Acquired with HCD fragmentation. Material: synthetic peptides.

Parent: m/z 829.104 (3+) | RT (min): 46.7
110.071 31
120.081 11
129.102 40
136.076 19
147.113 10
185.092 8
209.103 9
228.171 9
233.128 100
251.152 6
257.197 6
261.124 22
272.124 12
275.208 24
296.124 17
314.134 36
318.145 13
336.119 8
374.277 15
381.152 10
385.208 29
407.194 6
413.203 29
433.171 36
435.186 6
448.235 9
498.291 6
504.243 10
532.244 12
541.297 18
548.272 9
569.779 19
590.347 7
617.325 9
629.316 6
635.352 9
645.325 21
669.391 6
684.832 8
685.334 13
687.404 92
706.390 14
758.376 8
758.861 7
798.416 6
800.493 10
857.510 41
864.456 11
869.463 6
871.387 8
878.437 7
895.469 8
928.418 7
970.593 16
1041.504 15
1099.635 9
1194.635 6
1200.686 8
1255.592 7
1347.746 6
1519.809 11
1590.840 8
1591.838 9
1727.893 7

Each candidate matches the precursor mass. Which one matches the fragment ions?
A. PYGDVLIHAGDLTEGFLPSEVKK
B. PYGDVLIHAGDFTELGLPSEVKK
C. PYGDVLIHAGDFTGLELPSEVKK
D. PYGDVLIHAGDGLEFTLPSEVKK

B. Matched b and y fragment ions: 20 for A, 24 for B, 22 for C and 20 for D.

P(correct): 0.99
Assignments:
y1 147.113
y2 275.208
y3 374.277
y5 590.347
y6 687.404
y7 800.493
y8 857.510
y9 970.593
y10 1099.635
y11 1200.686
y12 1347.746
y14 1519.809
y15 1590.840
y16 1727.893
y16++ 864.456
y22++ 1194.635
b2 261.124
b3 318.145
b4 433.171
b5 532.244
b6 645.325
b8 895.469
b8++ 448.235
b11++ 569.779
y1-H2O 129.102
y2-H2O 257.197
y6-H2O 669.391
b13-H2O++ 684.832
a2 233.128
a5 504.243
int(PS) 185.092
int(HA) 209.103
int(VK) 228.171
int(IH) 251.152
int(GDV) 272.124
int(PSE-H2O) 296.124
int(PSE) 314.134
int(YGD) 336.119
int(HAGD) 381.152
int(GDVL) 385.208
int(PSEV) 413.203
int(YGDV) 435.186
int(PSEVK) 541.297
Imm-H 110.071
Imm-F 120.081
Imm-Y 136.076
b13-H2O++ isotope 685.334
y15 isotope 1591.838